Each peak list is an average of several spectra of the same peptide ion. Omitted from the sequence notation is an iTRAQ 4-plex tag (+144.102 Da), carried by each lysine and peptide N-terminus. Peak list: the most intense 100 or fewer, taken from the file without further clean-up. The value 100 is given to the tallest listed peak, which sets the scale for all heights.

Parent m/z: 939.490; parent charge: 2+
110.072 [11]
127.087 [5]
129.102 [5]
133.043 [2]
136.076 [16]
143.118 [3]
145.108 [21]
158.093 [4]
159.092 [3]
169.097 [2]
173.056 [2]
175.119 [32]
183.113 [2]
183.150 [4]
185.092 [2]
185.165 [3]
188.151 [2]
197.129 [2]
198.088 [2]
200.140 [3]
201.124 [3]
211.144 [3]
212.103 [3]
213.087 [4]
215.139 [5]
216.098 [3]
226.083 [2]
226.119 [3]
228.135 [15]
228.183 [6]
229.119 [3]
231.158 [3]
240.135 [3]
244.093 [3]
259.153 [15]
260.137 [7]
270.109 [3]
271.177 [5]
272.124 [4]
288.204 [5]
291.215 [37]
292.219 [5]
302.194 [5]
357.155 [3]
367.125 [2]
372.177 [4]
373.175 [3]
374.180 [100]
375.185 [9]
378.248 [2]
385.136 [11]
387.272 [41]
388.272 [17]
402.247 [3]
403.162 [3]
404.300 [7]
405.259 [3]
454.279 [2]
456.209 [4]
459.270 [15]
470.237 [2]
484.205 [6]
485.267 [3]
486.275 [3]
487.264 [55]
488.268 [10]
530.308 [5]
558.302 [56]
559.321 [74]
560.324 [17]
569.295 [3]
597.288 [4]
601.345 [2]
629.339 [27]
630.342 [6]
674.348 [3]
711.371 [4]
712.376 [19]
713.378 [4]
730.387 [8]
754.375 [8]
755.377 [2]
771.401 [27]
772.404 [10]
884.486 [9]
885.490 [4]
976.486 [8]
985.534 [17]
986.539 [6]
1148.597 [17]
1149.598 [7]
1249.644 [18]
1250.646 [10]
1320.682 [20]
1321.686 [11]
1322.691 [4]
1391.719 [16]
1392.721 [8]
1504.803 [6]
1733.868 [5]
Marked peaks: y1 +R 175.119 | y2 +L 288.204 | y3 +V 387.272 | y5 +GD 559.321 | y6 +D 674.348 | y7 +P 771.401 | y8 +L 884.486 | y9 +T 985.534 | y10 +Y 1148.597 | y11 +T 1249.644 | y12 +A 1320.682 | y13 +A 1391.719 | y14 +L 1504.803 | b1 +N 259.153 | b2 +D 374.180 | b3 +L 487.264 | b4 +A 558.302 | b5 +A 629.339 | b6 +T 730.387 | y1-NH3 158.093 | y2-NH3 271.177 | y7-NH3 754.375 | b2-NH3 357.155 | b3-NH3 470.237 | b6-H2O 712.376 | b8-H2O 976.486 | a1 231.158 | a3 459.270 | a4 530.308 | a5 601.345 | int DG 173.056 | int LP-CO 183.150 | int PD-CO 185.092 | int TL-H2O 197.129 | int DL-CO 201.124 | int LP 211.144 | int PD 213.087 | int TL 215.139 | int DL 229.119 | int PDG 270.109 | int GDV 272.124 | int PDGD 385.136 | int PDGDV 484.205 | int PDGDVL 597.288 | imm(Y) 136.076 | tag ion 145.108 | b2 isotope 375.185 | y3 isotope 388.272 | b3 isotope 488.268 | y5 isotope 560.324 | b5 isotope 630.342 | b6-H2O isotope 713.378 | y7-NH3 isotope 755.377 | y7 isotope 772.404 | y8 isotope 885.490 | y9 isotope 986.539 | y10 isotope 1149.598 | y11 isotope 1250.646 | y12 isotope 1321.686 | y12 2nd isotope 1322.691 | y13 isotope 1392.721
Top hit: NDLAATYTLPDGDVLR
Certainty: 99%
Molecular formula: C79[13C]3H132N21[15N]O28
Theoretical neutral mass: 1876.9652 Da
Explained intensity: 82%

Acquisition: Species: Plasmodium falciparum. Fragmentation by HCD.